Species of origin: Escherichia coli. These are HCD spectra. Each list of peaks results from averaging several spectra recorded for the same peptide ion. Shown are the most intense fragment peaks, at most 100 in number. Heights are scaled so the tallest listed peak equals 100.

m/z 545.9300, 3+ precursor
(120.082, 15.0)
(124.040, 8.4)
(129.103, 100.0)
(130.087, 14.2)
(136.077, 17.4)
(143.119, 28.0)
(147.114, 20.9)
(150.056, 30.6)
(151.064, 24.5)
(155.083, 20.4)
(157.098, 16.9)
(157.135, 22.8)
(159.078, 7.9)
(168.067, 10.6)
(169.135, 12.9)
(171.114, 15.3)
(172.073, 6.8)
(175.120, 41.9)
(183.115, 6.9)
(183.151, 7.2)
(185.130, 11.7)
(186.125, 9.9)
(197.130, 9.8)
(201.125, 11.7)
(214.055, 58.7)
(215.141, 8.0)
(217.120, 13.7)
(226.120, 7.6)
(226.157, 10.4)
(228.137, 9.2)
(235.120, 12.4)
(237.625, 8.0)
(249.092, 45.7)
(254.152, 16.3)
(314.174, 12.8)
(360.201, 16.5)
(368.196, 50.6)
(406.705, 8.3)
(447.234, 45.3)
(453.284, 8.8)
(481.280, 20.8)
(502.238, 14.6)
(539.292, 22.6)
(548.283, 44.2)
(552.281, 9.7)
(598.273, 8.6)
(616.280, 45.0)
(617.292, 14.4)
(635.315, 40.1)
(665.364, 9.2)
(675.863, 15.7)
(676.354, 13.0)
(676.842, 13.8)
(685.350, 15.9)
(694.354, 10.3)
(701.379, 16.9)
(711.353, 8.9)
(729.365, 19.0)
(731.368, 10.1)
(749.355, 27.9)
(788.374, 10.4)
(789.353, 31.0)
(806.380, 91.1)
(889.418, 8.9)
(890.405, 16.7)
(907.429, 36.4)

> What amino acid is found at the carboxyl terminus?
Arginine, i.e. R.

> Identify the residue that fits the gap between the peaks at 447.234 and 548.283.
The peaks are 101.049 apart, matching threonine (T) with residue mass 101.048.

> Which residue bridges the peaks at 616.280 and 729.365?
The observed gap, 113.085, agrees with the residue mass of leucine or isoleucine (L/I), 113.084.

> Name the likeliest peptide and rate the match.
1. TM(ox)PGVNLTGNSTSGQR	0.99

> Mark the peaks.
129.103 internal GV-CO, 155.083 internal PG, 157.098 internal GV, 159.078 internal TG, 172.073 internal GN, 175.120 y1, 197.130 internal LT-H2O, 215.141 internal LT, 228.137 internal NL, 249.092 b2, 254.152 internal PGV, 360.201 y3, 368.196 internal PGVN, 447.234 y4, 481.280 internal PGVNL, 502.238 b5, 548.283 y5, 552.281 b6-CH4SO, 598.273 b6-H2O, 616.280 b6, 617.292 b6 13C, 635.315 y6, 665.364 b7-CH4SO, 685.350 y14-H2O^2, 694.354 y14^2, 701.379 a7, 711.353 b7-H2O, 729.365 b7, 749.355 y7, 788.374 y8-H2O, 789.353 y8-NH3, 806.380 y8, 889.418 y9-H2O, 890.405 y9-NH3, 907.429 y9

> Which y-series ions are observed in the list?
y1, y3, y4, y5, y6, y7, y8, y9 and y14.

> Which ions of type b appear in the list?
b2, b5, b6 and b7.

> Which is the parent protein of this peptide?
Ferrienterobactin receptor (fepA, P05825), residues 73 to 88.

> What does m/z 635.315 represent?
The ion y6 gives the peak at m/z 635.315; it corresponds to the last 6 residues (STSGQR), charge 1+.